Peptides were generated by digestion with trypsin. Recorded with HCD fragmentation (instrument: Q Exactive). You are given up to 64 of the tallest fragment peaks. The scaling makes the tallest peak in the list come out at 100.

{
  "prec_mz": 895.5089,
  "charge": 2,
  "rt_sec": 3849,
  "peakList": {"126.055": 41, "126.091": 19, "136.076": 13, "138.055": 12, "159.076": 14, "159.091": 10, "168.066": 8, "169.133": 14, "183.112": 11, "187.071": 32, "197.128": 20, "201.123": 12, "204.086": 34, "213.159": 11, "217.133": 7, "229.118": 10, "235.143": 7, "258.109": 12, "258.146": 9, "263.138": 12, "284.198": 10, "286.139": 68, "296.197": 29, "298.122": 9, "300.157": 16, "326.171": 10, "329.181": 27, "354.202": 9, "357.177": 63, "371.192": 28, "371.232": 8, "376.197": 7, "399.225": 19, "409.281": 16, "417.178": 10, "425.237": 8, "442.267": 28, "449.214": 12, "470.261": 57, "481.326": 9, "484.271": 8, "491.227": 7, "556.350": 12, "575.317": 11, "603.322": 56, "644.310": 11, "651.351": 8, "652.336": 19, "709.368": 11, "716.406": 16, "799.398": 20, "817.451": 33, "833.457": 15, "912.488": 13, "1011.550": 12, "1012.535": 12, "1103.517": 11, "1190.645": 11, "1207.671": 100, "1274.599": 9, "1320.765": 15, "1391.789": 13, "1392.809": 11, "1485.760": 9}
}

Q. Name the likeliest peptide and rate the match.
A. GEVIAIPVVIFNYLDK
Conf.: confident

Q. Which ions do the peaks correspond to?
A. y10 (1207.671) | b3 (286.139) | b5 (470.261) | b2 (187.071) | internal-PVV (296.197) | a5 (442.267) | y6 (799.398) | y5 (652.336) | b4 (399.225) | internal-IPVV (409.281) | y11 (1320.765) | a2 (159.076) | imm. Y (136.076) | y12 (1391.789) | y7 (912.488) | internal-PVVIF (556.350) | y8 (1011.550) | y10-17 (1190.645) | internal-VIA (284.198) | a3 (258.146)

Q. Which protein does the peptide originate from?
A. CD109 antigen (Tep2, Q9NFV7), residues 759 to 774 (not unique: other genes encoding it, 1).

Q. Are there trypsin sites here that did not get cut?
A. None.

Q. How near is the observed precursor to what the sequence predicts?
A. Expected m/z 895.5086; deviation +0.4 ppm.